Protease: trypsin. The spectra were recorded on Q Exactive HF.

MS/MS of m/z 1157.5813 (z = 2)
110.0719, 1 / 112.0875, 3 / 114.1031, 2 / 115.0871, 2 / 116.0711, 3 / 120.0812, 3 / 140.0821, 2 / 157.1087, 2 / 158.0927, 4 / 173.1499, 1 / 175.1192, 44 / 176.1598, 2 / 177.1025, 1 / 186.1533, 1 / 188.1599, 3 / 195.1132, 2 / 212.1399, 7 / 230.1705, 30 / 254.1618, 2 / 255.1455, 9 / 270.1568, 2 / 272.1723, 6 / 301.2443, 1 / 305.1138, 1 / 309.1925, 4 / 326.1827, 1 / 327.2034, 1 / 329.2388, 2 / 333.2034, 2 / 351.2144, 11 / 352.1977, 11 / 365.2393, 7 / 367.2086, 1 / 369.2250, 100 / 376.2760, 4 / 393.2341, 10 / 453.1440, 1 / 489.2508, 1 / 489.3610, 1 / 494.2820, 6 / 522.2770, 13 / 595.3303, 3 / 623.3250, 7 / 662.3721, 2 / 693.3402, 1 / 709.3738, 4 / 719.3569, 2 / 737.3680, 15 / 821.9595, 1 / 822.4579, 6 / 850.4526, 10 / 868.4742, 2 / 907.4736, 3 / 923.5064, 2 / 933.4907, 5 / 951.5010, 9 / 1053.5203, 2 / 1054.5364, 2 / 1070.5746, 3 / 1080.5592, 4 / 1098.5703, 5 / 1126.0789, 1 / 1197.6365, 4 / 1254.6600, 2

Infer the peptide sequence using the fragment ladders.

Precursor neutral mass is 2313.148 Da (m/z 1157.5813, charge state 2+).

y series, C-terminal residue first, counted from water plus a proton (19.018):
y1 175.1192: +156.1014 = R
y2 272.1723: +97.0531 = P
y3 369.2250: +97.0527 = P
Delta (MH+ - last y): 1944.93 = an open gap

b series | from N-terminus | start H+ (1.007):
b1 393.2341: +392.2268 = Y with the terminal +229.16
b2 522.2770: +129.0429 = E
b3 623.3250: +101.0480 = T
b4 737.3680: +114.0430 = N
b5 850.4526: +113.0846 = L/I
b6 951.5010: +101.0484 = T
b7 1098.5703: +147.0693 = F
b8 1197.6365: +99.0662 = V
b9 1254.6600: +57.0235 = G

b 1254.6600 plus y 369.2250 differs from the neutral mass plus two protons by 691.28 = an open gap

Reading, N- to C-terminus: [+229.1629]-YETNLTFVG<gap 691.28>PPR (unresolved stretches are given as masses). Leu and Ile weigh the same, so both are written L.

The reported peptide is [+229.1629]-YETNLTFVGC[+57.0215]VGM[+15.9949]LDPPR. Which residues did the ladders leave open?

Gap 691.28 -> C[+57.0215]VGM[+15.9949]LD (691.267)
Whole peptide: calculated 2313.134 Da, measured 2313.148.

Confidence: near certain
Annotation:
immonium R-NH3	112.0875
immonium F	120.0812
y(1)-H2O	157.1087
y(1)-NH3	158.0927
y(1)	175.1192
int PP	195.1132
tag ion	230.1705
y(2)-H2O	254.1618
y(2)-NH3	255.1455
y(2)	272.1723
y(3)-H2O	351.2144
y(3)-NH3	352.1977
a(1)	365.2393
y(3)	369.2250
b(1)	393.2341
a(2)	494.2820
b(2)	522.2770
a(3)	595.3303
b(3)	623.3250
a(4)	709.3738
b(4)-H2O	719.3569
b(4)	737.3680
a(5)	822.4579
b(5)	850.4526
a(6)	923.5064
b(6)-H2O	933.4907
b(6)	951.5010
y(10)-CH4SO	1053.5203
a(7)	1070.5746
b(7)-H2O	1080.5592
b(7)	1098.5703
b(8)	1197.6365
b(9)	1254.6600